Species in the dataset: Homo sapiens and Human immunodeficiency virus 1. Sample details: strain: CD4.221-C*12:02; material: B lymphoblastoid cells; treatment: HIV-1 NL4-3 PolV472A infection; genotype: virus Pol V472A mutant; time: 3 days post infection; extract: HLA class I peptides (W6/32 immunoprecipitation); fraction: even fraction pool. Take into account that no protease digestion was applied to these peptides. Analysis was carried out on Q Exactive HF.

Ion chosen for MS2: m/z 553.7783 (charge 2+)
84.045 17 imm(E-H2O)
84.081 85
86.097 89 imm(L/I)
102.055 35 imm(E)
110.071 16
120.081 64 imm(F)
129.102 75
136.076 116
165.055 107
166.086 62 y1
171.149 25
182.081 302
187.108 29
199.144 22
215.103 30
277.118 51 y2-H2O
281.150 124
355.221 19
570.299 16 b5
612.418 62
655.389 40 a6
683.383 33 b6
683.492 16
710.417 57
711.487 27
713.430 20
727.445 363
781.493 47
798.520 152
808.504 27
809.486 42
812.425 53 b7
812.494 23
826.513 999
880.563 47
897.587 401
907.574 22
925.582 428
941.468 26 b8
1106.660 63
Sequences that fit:
  AVRENIEEF (90%)
Mods: none | Calculated monoisotopic mass: 1105.5404 Da | Precursor error: +1.5 ppm | Intensity explained: 11% | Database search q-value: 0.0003 | Protein match: Armadillo repeat-containing protein 6 (ARMC6, Q6NXE6) | Residues: 39-47 | Taxon: Homo sapiens | Stretches of unproven order: A1-N5
Likely interfering peptide: KTRIIDVVY, charge 2, m/z 553.83; its peaks: y1 182.081, y2 281.150, b5 612.418, b6 727.445, b7 826.513, b8 925.582